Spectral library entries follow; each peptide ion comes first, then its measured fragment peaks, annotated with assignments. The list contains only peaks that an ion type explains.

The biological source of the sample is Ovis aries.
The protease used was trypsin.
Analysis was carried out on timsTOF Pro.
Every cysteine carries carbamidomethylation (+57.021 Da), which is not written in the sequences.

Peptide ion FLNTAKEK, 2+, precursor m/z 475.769
287.133; 10 int(NTA)
400.217; 8 int(LNTA)
404.251; 18 y3
415.228; 28 int(NTAK)
576.334; 41 y5
657.367; 4 b6-H2O
672.366; 28 y6-H2O
673.358; 21 y6-NH3
690.377; 100 y6
785.451; 4 y7-H2O
803.459; 8 y7
Confidence: 95%

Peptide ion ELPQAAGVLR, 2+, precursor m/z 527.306
288.203; 4 y2
370.245; 4 y3-NH3
387.269; 9 y3
397.733; 25 y8-NH3^2
406.244; 52 y8^2
444.296; 21 y4
450.232; 4 b4-H2O
515.327; 56 y5
522.254; 6 b5-NH3
586.368; 100 y6
697.401; 12 y7-NH3
714.422; 47 y7
794.454; 4 y8-NH3
811.477; 42 y8
Confidence: 99%

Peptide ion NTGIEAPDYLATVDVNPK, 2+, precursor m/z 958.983
216.096; 17 b2
272.162; 6 int(TGI)
273.118; 8 b3
314.173; 7 int(IEA)
358.208; 47 y3
369.180; 8 b4-NH3
386.207; 25 b4
457.276; 11 y4
497.232; 8 b5-H2O
498.225; 8 b5-NH3
515.246; 61 b5
558.286; 21 a6
568.270; 39 b6-H2O
569.257; 52 b6-NH3
572.298; 18 y5
586.283; 50 b6
671.371; 6 y6
701.876; 11 y13^2
772.414; 10 y7
822.927; 6 y15^2
843.456; 20 y8
950.477; 9 p-NH3^2
956.546; 11 y9
1119.598; 10 y10
1246.606; 7 b12
1331.695; 100 y12
1402.718; 15 y13
1531.766; 15 y14
Confidence: 99%

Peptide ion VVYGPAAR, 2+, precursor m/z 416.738
318.143; 5 int(YGP)
397.221; 4 y4-NH3
414.249; 9 y4
454.242; 4 y5-NH3
471.267; 30 y5
617.303; 8 y6-NH3
634.332; 100 y6
733.402; 7 y7
Confidence: 99%

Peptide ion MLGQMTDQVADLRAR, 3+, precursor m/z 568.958
217.137; 18 a2
430.209; 18 b4
444.212; 7 int(TDQV)
455.772; 23 y8-H2O^2
464.771; 39 y8^2
498.319; 8 y4-NH3
515.339; 40 y4
522.282; 15 y9^2
572.808; 58 y10^2
629.818; 13 y11-NH3^2
638.329; 50 y11^2
684.380; 10 y6-NH3
693.339; 10 y12-H2O^2
693.836; 17 y12-NH3^2
694.344; 22 y12-NH3^2 isotope
702.368; 16 y12^2
722.354; 8 y13-NH3^2
730.869; 100 y13^2
787.408; 19 y14^2
787.906; 25 y14^2 isotope
800.472; 12 y7
1126.594; 11 y10-H2O
1144.623; 13 y10
Confidence: 99%